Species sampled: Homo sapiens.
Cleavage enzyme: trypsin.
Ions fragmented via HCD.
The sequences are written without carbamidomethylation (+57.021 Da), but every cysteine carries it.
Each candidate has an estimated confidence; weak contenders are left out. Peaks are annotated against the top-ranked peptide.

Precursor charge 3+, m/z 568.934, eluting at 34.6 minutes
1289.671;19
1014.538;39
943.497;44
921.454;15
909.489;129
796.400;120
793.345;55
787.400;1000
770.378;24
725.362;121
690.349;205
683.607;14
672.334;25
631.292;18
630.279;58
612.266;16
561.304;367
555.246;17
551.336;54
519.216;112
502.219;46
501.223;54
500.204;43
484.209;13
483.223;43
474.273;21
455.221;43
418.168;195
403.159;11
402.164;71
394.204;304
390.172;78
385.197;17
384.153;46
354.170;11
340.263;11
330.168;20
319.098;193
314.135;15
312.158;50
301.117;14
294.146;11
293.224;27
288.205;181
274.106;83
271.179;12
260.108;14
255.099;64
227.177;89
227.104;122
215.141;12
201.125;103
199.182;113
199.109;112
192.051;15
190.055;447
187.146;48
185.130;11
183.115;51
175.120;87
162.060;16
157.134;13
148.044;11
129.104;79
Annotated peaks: 175.120 y1, 288.205 y2, 474.273 y4, 561.304 y5, 690.349 y6, 787.400 y7, 394.204 y7^2+, 943.497 y9, 1014.538 y10, 190.055 b1, 319.098 b2, 418.168 b3, 519.216 b4, 271.179 y2-NH3, 672.334 y6-H2O, 770.378 y7-NH3, 385.197 y7-H2O^2+, 255.099 b2-CH4SO, 354.170 b3-CH4SO, 162.060 a1, 390.172 a3, 183.115 internal VT-H2O, 199.109 internal PE-CO, 201.125 internal VT, 227.104 internal PE, 274.106 internal TGD, 301.117 internal GDAG, 312.158 internal EVT-H2O, 314.135 internal PES, 330.168 internal EVT, 500.204 internal PESGE
Peptide call: [Acetyl]-M[Oxidation]EVTGDAGVPESGEIR
Confidence in the match: 99%
Protein's organism: Homo sapiens; Observed mass: 1703.780 Da